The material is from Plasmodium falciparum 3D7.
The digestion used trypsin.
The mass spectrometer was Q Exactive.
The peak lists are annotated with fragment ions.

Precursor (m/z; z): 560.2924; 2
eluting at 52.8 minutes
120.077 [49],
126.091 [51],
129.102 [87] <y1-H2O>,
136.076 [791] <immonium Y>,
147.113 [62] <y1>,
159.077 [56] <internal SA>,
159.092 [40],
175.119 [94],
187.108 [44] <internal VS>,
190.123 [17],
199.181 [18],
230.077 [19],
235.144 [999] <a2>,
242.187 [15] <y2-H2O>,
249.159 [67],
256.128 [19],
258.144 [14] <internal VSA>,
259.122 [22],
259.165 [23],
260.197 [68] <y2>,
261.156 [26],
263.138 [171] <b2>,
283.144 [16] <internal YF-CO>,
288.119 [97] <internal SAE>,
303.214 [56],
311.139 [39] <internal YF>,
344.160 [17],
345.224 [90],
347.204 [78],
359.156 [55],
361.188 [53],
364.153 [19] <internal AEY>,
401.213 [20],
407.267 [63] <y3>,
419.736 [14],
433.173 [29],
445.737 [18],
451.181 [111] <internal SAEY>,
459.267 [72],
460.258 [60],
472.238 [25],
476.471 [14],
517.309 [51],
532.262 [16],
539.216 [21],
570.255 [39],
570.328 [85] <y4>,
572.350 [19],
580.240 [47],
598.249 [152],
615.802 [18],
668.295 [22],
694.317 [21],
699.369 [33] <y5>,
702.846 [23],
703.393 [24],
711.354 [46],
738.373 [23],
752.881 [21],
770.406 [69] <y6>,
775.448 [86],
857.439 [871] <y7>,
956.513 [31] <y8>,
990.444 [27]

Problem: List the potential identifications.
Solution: YVSAEYFIK
Assignment confidence: confident, 99%

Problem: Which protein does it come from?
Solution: EF-hand calcium-binding domain-containing protein, putative (PF3D7_1463900, Q8IKJ8), residues 1043 to 1051.

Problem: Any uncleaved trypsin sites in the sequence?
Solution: Zero.

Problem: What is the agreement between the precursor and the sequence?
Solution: The calculated m/z equals 560.2897; accordingly, the error equals +4.9 ppm.

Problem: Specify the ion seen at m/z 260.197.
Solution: The m/z 260.197 peak is y2, meaning the last 2 residues (IK), charge 1+.